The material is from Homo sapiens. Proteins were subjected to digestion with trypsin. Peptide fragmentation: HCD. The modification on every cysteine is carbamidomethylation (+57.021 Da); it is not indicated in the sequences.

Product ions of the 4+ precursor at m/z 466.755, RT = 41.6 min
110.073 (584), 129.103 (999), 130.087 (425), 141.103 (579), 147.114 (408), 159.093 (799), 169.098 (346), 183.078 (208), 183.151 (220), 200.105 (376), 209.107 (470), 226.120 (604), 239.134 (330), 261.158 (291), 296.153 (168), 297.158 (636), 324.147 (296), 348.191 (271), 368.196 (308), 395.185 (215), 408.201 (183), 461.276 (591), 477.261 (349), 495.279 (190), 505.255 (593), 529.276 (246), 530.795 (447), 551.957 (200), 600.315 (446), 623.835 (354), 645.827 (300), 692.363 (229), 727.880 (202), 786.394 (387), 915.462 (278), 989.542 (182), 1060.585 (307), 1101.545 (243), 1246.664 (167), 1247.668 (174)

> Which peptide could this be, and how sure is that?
{"LPAQAHWASGRLDISNK": 0.99}

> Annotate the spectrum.
147.114 [y(1)], 261.158 [y(2)], 348.191 [y(3)], 461.276 [y(4)], 989.542 [y(9)], 495.279 [y(9)^2], 1060.585 [y(10)], 530.795 [y(10)^2], 1246.664 [y(11)], 623.835 [y(11)^2], 692.363 [y(12)^2], 727.880 [y(13)^2], 551.957 [y(15)^3], 129.103 [y(1)-H2O], 130.087 [y(1)-NH3], 183.151 [a(2)], 141.103 [internal PA-CO], 169.098 [internal PA], 200.105 [internal AQ], 209.107 [internal AH], 296.153 [internal HW-CO], 297.158 [internal PAQ], 324.147 [internal HW], 368.196 [internal PAQA], 395.185 [internal AHW], 408.201 [internal AQAH], 505.255 [internal PAQAH], 110.073 [immonium H], 159.093 [immonium W], 1247.668 [y(11) M+1]

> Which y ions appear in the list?
y1, y2, y3, y4, y9, y10, y11, y12, y13 and y15.